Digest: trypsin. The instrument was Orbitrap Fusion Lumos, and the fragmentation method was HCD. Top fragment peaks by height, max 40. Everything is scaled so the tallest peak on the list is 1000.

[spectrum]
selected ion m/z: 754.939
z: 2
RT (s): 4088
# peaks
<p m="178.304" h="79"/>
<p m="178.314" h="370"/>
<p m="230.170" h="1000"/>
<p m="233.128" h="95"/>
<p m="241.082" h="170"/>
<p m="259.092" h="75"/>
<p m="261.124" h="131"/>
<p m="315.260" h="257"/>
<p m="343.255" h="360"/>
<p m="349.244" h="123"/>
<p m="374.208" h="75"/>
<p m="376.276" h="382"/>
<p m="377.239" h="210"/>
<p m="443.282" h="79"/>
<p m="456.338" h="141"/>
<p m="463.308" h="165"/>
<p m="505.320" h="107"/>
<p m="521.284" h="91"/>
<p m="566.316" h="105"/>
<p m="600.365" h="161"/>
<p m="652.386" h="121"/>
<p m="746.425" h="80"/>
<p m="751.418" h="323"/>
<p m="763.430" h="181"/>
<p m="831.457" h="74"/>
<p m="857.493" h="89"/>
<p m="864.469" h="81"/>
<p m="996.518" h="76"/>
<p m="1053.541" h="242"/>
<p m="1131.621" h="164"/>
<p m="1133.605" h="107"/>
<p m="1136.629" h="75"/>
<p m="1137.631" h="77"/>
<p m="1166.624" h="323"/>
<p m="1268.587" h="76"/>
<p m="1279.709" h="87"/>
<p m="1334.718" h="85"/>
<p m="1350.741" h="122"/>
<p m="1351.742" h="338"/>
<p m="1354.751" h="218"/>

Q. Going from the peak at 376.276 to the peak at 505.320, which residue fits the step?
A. The distance between the peaks is 129.044, which fits the residue mass of glutamate (E), 129.043.

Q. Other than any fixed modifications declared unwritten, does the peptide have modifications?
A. Yes - a TMT 6/10/11-plex tag on the N-terminus and a TMT 6/10/11-plex tag on K9.

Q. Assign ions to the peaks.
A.
  230.170 intact tag
  315.260 a1
  343.255 b1
  376.276 y1
  456.338 b2
  505.320 y2
  652.386 y3
  746.425 precursor-NH3++
  857.493 b6
  864.469 y5-H2O
  996.518 y6
  1053.541 y7
  1133.605 b8
  1166.624 y8

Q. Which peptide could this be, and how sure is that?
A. [+229.1629]-IIGNETFEK[+229.1629]
Certainty: 99%

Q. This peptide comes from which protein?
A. Protein NRT1/ PTR FAMILY 2.10 (NPF2.10, Q944G5), residues 71 to 79; it is shared, with other genes numbering 5.

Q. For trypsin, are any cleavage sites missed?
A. Zero missed sites.